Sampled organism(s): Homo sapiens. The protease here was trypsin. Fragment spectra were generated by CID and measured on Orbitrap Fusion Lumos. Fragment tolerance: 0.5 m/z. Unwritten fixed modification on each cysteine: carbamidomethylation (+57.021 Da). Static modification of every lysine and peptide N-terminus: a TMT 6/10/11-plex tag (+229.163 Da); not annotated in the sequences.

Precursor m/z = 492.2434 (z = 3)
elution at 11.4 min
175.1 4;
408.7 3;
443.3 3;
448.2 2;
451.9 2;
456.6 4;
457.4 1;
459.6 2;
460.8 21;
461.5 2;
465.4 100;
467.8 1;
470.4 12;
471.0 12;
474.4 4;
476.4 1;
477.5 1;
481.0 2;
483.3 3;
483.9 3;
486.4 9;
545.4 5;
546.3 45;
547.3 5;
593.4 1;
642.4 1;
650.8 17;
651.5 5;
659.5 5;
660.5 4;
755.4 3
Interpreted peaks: 175.1: y1 +R, 545.4: y5, 659.5: y6 +N, 465.4: y8^2 +NR, 546.3: b3 +NSD, 650.8: b10^2, 486.4: precursor-H2O^3, 547.3: b3 M+1
Interpretation: NSDNRNPSADR (99%)
Molecular formula: C54[13C]4H96N21[15N]O23 | Precursor error: -2.7 ppm | Backbone bonds with an ion: 4 of 10 | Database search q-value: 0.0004 | Organism: Homo sapiens | Neutral mass: 1473.708 Da